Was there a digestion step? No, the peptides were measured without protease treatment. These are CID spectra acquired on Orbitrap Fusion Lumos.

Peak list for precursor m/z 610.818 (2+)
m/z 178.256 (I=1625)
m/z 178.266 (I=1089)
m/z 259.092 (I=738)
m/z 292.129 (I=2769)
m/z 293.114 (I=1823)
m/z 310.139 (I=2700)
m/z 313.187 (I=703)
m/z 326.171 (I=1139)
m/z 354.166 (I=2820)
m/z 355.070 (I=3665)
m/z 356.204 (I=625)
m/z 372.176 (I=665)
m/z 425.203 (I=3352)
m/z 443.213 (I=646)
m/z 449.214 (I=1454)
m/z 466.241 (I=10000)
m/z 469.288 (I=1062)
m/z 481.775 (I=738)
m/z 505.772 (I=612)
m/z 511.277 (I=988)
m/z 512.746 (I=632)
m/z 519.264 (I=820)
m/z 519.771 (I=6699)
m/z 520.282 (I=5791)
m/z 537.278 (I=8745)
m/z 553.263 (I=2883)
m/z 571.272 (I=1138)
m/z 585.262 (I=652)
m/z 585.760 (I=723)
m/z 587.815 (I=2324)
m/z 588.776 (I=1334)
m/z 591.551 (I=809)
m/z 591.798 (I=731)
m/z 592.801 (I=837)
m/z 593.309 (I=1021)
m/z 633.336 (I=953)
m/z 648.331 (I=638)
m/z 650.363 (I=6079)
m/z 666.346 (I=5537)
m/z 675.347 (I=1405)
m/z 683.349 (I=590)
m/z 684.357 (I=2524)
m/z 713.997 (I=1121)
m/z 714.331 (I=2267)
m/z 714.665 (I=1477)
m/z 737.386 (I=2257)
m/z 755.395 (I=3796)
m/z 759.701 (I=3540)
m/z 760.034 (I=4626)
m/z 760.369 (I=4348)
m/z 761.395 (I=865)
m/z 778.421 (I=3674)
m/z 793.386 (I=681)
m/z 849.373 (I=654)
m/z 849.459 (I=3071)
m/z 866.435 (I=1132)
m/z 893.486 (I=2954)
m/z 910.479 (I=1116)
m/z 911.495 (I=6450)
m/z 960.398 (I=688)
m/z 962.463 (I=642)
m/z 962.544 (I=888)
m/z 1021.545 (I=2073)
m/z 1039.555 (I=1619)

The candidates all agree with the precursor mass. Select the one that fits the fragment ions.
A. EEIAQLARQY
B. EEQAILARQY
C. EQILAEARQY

The peptide is EEIAQLARQY (A).

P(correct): 0.99
Matched peaks:
mz,ion
466.241,y3
537.278,y4
911.495,b8
650.363,y5
520.282,b9^2+
666.346,b6-H2O
755.395,b7
778.421,y6
425.203,b4-H2O
849.459,y7
893.486,b8-H2O
553.263,b5-H2O
354.166,b3-H2O
292.129,y2-H2O
310.139,y2
684.357,b6
737.386,b7-H2O
1021.545,b9-H2O
293.114,y2-NH3
1039.555,b9
449.214,y3-NH3
571.272,b5
469.288,internal QLAR
511.277,b9-H2O^2+
633.336,y5-NH3
962.544,y8
761.395,y6-NH3
519.264,y4-H2O
259.092,b2
481.775,y8^2+
313.187,internal IAQ
372.176,b3
443.213,b4
356.204,internal ARQ